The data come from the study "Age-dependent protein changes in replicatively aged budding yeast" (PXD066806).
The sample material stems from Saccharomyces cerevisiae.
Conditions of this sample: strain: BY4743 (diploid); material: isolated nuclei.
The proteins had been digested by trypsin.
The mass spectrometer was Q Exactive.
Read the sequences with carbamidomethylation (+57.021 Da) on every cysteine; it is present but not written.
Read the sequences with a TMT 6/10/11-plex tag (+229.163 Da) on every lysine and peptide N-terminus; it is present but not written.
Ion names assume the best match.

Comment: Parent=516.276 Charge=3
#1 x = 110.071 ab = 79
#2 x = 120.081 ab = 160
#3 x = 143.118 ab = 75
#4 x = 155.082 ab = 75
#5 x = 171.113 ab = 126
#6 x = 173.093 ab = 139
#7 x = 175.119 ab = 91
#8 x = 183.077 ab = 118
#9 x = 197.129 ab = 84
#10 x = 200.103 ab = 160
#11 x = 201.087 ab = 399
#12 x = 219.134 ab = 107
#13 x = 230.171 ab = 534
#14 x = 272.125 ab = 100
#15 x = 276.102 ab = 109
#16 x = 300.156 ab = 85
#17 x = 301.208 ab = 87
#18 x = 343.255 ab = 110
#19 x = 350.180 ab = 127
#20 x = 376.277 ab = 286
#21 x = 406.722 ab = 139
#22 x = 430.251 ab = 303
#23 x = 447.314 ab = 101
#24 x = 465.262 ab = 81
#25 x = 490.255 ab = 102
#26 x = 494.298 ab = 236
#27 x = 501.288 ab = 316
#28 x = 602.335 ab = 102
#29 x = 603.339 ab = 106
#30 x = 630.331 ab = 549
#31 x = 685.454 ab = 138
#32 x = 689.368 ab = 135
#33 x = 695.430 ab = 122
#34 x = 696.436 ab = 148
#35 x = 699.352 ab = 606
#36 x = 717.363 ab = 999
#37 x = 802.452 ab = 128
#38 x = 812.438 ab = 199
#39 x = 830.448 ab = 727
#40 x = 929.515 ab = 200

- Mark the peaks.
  {"y2": 219.134, "b1": 301.208, "b2": 430.251, "b3": 501.288, "b4": 630.331, "b5": 717.363, "b6": 830.448, "b7": 929.515, "b5-H2O": 699.352, "b6-H2O": 812.438, "a4": 602.335, "a5": 689.368, "a6": 802.452, "VA-CO internal": 143.118, "VA internal": 171.113, "EA-CO internal": 173.093, "EA-H2O internal": 183.077, "AQ internal": 200.103, "EA internal": 201.087, "AEA internal": 272.125, "VAE internal": 300.156, "cleaved tag": 230.171}

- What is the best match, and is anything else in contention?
  AEAESLVAEAQLS (0.99)

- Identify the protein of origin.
  Sphingolipid long chain base-responsive protein LSP1 (LSP1, Q12230), residues 176 to 188; the same sequence is also encoded elsewhere (other genes: 1).